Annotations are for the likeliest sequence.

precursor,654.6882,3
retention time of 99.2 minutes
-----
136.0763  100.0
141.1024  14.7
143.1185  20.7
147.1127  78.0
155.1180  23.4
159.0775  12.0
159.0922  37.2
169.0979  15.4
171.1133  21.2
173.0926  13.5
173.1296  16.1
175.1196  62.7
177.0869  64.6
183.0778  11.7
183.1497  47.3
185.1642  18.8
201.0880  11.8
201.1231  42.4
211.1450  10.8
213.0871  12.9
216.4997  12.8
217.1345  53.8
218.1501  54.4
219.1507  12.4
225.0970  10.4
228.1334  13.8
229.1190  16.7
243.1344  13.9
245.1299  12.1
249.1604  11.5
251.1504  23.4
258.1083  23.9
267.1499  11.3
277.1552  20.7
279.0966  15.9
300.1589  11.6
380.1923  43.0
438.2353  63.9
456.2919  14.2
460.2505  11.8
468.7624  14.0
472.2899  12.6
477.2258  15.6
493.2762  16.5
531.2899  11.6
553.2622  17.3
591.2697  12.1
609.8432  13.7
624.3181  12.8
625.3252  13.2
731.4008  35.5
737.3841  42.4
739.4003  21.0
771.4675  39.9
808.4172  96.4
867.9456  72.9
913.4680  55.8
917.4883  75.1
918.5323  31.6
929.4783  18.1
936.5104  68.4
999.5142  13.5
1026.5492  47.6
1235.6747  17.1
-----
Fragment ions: 136.0763 [immonium Y] | 141.1024 [b(3)-H2O^2] | 143.1185 [VA-CO internal] | 147.1127 [y(1)] | 171.1133 [VA internal] | 201.1231 [y(2)-NH3] | 211.1450 [b(2)-NH3] | 218.1501 [y(2)] | 228.1334 [VAG internal] | 229.1190 [LD internal] | 243.1344 [EL internal] | 258.1083 [AGE internal] | 438.2353 [y(4)] | 460.2505 [y(9)-NH3^2] | 468.7624 [y(9)^2] | 553.2622 [y(5)] | 737.3841 [y(7)] | 739.4003 [y(14)^2] | 808.4172 [y(8)] | 867.9456 [y(17)^2] | 913.4680 [b(9)] | 917.4883 [y(18)^2] | 936.5104 [y(9)] | 1026.5492 [b(10)] | 1235.6747 [y(12)]
Call: KVAGELEDAIKAALDGYAK
Confidence: 99%
Modified residues: none
Molecular formula: C87H144N22O29
Calculated monoisotopic mass: 1961.0470 Da
Mass error: -2.1 ppm
Matched intensity: 54%
Bonds covered: 12 of 18
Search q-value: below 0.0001
Source protein: ATP synthase subunit alpha (atpA, A1B8N8)
Protein positions: 490-508
Taxon: Paracoccus denitrificans
Order not shown by the fragments: A3-E5, L6-E7, D8-A9, A13-L14, G16-Y17

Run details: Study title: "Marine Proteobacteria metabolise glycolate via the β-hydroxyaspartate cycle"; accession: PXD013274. The biological source of the sample is Paracoccus denitrificans PD1222. Sample conditions: strain: PD1222; material: cells; time: mid-exponential phase; extract: SDS lysate, tryptic peptides (SP3). Cleaved with trypsin. These spectra were measured on Q Exactive.